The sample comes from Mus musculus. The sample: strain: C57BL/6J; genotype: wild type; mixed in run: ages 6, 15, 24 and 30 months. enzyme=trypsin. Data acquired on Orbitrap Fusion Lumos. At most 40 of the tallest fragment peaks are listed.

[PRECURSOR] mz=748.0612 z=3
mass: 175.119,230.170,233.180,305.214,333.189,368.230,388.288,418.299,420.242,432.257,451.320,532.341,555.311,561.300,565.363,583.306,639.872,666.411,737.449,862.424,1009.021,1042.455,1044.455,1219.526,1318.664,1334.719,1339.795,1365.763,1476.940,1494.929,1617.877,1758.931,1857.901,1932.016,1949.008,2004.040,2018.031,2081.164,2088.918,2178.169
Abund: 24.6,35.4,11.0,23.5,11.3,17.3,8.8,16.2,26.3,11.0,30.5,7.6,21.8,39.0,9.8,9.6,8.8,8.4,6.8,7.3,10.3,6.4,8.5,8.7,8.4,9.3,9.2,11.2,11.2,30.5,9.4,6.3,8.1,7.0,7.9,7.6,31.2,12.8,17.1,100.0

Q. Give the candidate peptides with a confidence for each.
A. [TMTpro]-DYM[Oxidation]FSGLK[TMTpro]DETVGR
Reliability: 0.99

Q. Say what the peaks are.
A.
- y1+, 175.119
- whole tag, 305.214
- b1+, 420.242
- y4+, 432.257
- a2+, 555.311
- y5+, 561.300
- b2+, 583.306
- y9++, 639.872
- y10+, 1365.763
- b9-CH4SO+, 1617.877
- y13-CH4SO+, 1758.931

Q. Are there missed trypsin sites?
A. 1 (after K8).

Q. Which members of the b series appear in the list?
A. b1 and b2.

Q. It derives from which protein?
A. Protein XRP2 (Rp2, Q9EPK2), residues 36 to 49.

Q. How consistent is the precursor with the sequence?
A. The theoretical value, m/z 748.0605, yields a relative error of +0.9 ppm.